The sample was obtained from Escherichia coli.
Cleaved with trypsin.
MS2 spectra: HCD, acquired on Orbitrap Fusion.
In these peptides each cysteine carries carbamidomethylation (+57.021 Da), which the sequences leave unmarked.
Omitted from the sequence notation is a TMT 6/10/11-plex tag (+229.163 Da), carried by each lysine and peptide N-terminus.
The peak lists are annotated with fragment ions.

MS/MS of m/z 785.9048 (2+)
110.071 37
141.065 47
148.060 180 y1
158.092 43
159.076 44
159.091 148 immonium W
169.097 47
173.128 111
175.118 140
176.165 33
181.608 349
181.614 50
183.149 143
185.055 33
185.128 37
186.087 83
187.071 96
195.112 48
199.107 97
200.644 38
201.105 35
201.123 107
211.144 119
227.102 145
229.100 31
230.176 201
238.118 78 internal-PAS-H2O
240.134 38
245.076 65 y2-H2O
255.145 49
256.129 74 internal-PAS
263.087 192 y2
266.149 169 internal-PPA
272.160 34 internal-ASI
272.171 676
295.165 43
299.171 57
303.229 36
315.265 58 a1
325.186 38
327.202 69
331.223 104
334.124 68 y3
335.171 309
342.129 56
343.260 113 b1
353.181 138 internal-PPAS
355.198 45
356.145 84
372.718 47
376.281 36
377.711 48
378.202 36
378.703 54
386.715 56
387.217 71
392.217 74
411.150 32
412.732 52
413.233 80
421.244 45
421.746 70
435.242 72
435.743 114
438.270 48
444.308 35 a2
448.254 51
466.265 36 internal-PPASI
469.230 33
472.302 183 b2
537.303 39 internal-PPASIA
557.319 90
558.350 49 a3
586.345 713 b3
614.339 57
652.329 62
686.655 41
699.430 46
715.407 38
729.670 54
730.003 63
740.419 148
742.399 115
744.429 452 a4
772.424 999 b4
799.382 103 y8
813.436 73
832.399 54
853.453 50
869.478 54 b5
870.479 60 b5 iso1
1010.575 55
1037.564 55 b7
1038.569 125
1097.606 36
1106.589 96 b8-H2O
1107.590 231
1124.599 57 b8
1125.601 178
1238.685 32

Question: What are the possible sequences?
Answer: LENWPPASIADE (prob. 0.99)